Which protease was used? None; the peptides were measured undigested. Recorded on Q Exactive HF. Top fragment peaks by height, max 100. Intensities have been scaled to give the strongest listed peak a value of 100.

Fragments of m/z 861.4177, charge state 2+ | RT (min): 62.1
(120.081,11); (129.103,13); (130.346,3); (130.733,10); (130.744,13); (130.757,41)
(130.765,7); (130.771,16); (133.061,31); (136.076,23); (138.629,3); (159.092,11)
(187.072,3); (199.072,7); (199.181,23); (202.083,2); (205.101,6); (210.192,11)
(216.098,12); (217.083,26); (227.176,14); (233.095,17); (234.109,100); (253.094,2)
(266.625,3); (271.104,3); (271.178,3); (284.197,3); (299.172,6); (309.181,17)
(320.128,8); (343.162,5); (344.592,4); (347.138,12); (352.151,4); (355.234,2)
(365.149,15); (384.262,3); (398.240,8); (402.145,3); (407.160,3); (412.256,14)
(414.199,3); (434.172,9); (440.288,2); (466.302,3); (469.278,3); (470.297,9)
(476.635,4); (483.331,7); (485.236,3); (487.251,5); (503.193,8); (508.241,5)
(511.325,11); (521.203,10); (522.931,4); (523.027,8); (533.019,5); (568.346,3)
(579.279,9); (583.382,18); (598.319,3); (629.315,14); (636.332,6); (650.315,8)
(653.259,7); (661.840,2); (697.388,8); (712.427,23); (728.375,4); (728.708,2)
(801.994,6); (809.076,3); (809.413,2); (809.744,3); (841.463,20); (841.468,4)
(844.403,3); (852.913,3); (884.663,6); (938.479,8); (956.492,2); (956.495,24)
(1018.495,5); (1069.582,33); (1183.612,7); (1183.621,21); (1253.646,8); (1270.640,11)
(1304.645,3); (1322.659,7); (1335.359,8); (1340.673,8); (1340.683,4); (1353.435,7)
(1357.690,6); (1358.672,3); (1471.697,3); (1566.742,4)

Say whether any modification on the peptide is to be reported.
None.

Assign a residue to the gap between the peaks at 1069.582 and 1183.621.
The match is asparagine (N): gap 114.039, residue mass 114.043.

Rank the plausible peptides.
IIDKLEEDINSSMTN
Certainty: almost certain

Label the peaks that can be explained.
133.061 y1+; 199.181 a2+; 202.083 internal-NS; 205.101 internal-MT-CO; 216.098 y2-H2O+; 217.083 y2-NH3+; 227.176 b2+; 233.095 internal-MT; 234.109 y2+; 320.128 internal-SMT; 343.162 internal-DIN; 347.138 y3-H2O+; 365.149 y3+; 407.160 internal-SSMT; 434.172 y4-H2O+; 470.297 b4+; 521.203 y5-H2O+; 583.382 b5+; 653.259 y6+; 712.427 b6+; 841.468 b7+; 852.913 prec-NH3++; 938.479 b8-H2O+; 956.495 b8+; 1069.582 b9+; 1183.621 b10+; 1340.673 b12-NH3+; 1357.690 b12+; 1471.697 b13-NH3+

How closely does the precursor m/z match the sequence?
The mass error is +1.1 ppm, as the calculated m/z is 861.4167.